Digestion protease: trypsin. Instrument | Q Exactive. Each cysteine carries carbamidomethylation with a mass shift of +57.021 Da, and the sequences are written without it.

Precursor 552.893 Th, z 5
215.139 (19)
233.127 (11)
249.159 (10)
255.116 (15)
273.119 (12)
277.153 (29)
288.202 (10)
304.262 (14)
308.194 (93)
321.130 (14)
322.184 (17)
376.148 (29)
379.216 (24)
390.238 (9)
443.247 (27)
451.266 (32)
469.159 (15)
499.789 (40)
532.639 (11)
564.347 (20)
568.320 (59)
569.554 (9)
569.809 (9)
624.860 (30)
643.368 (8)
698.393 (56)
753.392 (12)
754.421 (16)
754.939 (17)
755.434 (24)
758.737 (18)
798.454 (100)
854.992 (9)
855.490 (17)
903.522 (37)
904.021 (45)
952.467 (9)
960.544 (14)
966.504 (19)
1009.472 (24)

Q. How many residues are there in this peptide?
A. Peptide length = 25 residues.

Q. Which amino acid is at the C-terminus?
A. R, that is, arginine.

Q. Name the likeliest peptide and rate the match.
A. TGNTICGHNPISIFLHLLEASGRPR
P(correct): 0.99

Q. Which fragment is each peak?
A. 215.14: internal TI, 273.12: b3, 322.18: y6^2, 379.22: y10^3, 443.25: y8^2, 469.16: internal CGHN, 499.79: y9^2, 532.64: y14^3, 568.32: y10^2, 624.86: y11^2, 643.37: y6, 698.39: y12^2, 754.94: y13^2, 755.43: y13^2 13C, 758.74: y20^3, 798.45: y14^2, 854.99: y15^2, 855.49: y15^2 13C, 903.52: y16^2, 904.02: y16^2 13C, 960.54: y17^2

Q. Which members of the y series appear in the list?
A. y6, y8, y9, y10, y11, y12, y13, y14, y15, y16, y17 and y20.